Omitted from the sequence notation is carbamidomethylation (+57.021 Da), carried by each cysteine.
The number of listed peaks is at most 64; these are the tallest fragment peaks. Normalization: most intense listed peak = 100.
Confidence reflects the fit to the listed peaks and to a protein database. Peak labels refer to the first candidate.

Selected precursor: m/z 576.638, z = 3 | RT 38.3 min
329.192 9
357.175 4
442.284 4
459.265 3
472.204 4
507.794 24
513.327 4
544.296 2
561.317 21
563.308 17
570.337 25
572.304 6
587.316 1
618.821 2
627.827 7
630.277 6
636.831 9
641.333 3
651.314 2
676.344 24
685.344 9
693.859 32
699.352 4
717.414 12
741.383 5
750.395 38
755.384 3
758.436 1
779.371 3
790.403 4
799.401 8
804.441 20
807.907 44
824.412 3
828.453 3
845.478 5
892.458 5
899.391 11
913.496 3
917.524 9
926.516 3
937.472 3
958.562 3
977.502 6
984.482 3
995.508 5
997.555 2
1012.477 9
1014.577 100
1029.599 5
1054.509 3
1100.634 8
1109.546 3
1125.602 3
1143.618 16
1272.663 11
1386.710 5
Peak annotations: y4 at 561.317, y5 at 676.344, y6 at 804.441, y7 at 917.524, y7++ at 459.265, y8 at 1014.577, y8++ at 507.794, y9 at 1143.618, y10 at 1272.663, y10++ at 636.831, y11 at 1386.710, y11++ at 693.859, y12++ at 750.395, y13++ at 807.907, y4-NH3 at 544.296, y8-NH3 at 997.555, y9-H2O at 1125.602, y9-H2O++ at 563.308, y10-H2O++ at 627.827, y11-NH3++ at 685.344, y12-H2O++ at 741.383, y13-NH3++ at 799.401, internal DLNE at 472.204
Top hit: LDLNEEPLKDWVTR - 99%
Formula: C77H122N20O25
Explained intensity: 70%
Bonds covered: 10 of 13

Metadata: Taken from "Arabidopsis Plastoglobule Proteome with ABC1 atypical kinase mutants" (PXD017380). The sample was sourced from Arabidopsis thaliana. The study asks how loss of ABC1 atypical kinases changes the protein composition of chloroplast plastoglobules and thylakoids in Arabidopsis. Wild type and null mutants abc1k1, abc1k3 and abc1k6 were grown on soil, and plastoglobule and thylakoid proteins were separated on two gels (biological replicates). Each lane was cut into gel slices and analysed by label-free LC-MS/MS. Conditions of this sample: strain: Col-0; time: 2.5 weeks growth; medium: soil, 16 hour photoperiod. Proteolysis: trypsin. Instrument of acquisition: Q Exactive.